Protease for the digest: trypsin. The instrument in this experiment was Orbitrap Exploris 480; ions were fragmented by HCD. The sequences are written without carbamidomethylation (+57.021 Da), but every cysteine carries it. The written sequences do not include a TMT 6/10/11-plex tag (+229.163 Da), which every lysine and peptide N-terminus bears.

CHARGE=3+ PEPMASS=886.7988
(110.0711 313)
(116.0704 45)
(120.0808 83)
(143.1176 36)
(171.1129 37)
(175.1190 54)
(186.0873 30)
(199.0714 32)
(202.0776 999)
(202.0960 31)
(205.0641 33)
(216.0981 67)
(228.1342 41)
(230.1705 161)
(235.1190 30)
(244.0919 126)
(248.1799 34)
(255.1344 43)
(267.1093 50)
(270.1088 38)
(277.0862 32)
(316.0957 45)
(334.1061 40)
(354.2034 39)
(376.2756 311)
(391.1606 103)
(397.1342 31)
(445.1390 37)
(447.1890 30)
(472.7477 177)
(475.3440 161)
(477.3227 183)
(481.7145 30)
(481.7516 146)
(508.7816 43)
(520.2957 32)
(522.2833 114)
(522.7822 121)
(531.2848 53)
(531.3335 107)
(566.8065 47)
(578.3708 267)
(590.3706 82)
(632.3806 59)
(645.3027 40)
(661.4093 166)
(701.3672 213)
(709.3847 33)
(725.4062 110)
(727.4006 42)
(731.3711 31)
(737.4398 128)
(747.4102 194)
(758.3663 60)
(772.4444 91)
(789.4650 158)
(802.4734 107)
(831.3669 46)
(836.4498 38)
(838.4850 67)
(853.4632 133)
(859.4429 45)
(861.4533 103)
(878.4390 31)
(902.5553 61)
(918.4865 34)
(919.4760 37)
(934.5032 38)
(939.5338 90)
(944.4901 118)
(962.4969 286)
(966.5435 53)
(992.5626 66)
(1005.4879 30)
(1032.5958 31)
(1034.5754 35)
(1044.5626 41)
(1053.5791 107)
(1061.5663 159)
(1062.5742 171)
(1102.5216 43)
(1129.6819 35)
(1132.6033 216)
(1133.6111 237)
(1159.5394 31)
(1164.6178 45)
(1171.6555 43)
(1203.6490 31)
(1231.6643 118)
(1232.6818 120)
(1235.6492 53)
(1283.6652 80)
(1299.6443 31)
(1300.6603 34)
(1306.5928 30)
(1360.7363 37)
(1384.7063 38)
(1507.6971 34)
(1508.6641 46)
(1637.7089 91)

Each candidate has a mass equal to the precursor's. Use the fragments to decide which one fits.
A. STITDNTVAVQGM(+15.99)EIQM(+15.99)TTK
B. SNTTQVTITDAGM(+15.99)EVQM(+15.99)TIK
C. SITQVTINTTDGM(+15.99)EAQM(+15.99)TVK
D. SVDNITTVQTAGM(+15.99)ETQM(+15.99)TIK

Chosen: A (STITDNTVAVQGM(+15.99)EIQM(+15.99)TTK).

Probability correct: 99%
Ion assignments:
376.2756  y1+
962.4969  b7+
578.3708  y3+
1133.6111  b9+ isotope
1132.6033  b9+
747.4102  b5+
477.3227  y2+
1062.5742  b8+ isotope
661.4093  y4-CH4SO+
230.1705  cleaved tag
1061.5663  b8+
789.4650  y5-CH4SO+
853.4632  y5+
1231.6643  b10+
944.4901  b7-H2O+
725.4062  y4+
531.3335  b3+
861.4533  b6+
902.5553  y6-CH4SO+
632.3806  b4+
966.5435  y6+
1235.6492  y9-CH4SO+
316.0957  int GM(+15.99)E-H2O
334.1061  int GM(+15.99)E
354.2034  y4-H2O++
934.5032  a7+
1299.6443  y9+
1005.4879  y16-NH3++
447.1890  int GM(+15.99)EI